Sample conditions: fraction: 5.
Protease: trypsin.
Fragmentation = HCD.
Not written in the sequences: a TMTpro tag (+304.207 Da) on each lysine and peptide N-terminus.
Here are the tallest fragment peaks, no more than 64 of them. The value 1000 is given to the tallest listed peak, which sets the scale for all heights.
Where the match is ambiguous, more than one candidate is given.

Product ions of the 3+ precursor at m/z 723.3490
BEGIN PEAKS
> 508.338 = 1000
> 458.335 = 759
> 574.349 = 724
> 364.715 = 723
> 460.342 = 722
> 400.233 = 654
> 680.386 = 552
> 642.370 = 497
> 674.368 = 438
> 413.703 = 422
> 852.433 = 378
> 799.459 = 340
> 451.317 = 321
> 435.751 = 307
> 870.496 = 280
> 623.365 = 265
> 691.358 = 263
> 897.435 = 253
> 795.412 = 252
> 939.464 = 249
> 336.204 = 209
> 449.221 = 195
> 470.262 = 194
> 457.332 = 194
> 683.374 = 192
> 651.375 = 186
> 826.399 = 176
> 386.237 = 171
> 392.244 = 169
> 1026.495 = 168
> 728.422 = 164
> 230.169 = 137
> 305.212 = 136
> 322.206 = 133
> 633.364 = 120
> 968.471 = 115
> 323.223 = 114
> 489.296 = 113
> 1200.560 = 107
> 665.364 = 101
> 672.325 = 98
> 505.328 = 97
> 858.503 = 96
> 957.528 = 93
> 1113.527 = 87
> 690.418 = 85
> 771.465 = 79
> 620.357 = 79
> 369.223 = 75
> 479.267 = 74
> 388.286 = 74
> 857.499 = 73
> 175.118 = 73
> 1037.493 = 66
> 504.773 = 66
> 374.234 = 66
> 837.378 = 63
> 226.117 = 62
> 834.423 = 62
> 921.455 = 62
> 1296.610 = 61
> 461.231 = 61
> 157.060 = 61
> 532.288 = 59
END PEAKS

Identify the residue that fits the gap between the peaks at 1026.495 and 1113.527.
The gap is 87.032, which matches serine (S), residue mass 87.032.

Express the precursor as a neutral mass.
2167.025 Da, the result of (m/z minus 1.00728) times 3.

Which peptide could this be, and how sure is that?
{"SLS(ph)PGAASSSSGDGDGK": 0.99}

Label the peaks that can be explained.
451.317	y1
508.338	y2
623.365	y3
680.386	y4
795.412	y5
852.433	y6
939.464	y7
1026.495	y8
1113.527	y9
1200.560	y10
392.244	b1
505.328	b2
672.325	b3
826.399	b5
897.435	b6
968.471	b7
834.423	y6-18
921.455	y7-18
461.231	y7-18^2
574.349	b3-98
728.422	b5-98
799.459	b6-98
870.496	b7-98
957.528	b8-98
1037.493	b8-18
226.117	int(PGA)
305.212	intact tag